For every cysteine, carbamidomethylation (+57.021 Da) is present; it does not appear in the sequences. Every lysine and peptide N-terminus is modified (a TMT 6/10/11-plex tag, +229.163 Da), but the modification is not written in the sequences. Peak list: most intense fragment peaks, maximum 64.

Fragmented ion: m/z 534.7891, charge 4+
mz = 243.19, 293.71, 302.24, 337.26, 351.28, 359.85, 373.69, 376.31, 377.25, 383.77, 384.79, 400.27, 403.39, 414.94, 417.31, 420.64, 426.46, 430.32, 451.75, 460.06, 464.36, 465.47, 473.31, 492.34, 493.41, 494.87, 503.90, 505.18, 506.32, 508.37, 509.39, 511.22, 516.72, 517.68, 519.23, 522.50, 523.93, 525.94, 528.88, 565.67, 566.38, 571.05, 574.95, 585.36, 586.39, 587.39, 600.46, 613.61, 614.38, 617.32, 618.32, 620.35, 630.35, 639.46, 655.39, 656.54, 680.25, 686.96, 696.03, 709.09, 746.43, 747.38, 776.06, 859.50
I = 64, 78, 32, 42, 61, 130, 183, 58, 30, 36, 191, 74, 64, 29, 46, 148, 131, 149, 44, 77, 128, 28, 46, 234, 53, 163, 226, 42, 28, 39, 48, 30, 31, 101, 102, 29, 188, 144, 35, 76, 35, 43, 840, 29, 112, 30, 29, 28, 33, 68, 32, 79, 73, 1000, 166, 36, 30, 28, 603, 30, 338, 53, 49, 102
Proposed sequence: VAWCLEAASLSHRPGPR
How sure: high, 99%
Calculated mass: 2135.1261 Da; Mass error: +0.6 ppm; Share of listed intensity explained: 59%; Bond coverage: 7 of 16; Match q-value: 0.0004; Protein match: Isoform 2 of Elongation factor 1-delta (EEF1D, P29692-2); Location: 337-353; Organism: Homo sapiens; Residues whose order the peaks leave open: V1-A2, S9-R13, P14-R17
Interpreted peaks:
426.46 y4
503.90 y9 2+
574.95 y11 2+
639.46 y12 2+
696.03 y13 2+
464.36 y13 3+
776.06 y14 2+
517.68 y14 3+
400.27 b2
586.39 b3
746.43 b4
373.69 b4 2+
859.50 b5
430.32 b5 2+
494.87 y9-H2O 2+ or b6 2+
587.39 b3 isotope
747.38 b4 isotope

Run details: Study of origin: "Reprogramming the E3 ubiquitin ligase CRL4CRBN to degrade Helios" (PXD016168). This sample is of Homo sapiens origin. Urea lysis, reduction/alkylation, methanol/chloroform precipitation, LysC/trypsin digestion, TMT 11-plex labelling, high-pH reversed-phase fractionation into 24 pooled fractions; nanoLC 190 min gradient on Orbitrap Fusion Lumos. Recorded for this sample: run type: fraction series; strain: Jurkat; material: cells; health: T-cell acute lymphoblastic leukemia cell line; time: 4 hours; tmt channels: vehicle (DMSO) x3, ALV1 1 µM, ALV2 1 µM; fraction: 7. Digestion: trypsin. Instrument used: Orbitrap Fusion Lumos. Fragmentation used: CID. Low-resolution MS/MS; allow 0.5 m/z on fragment masses.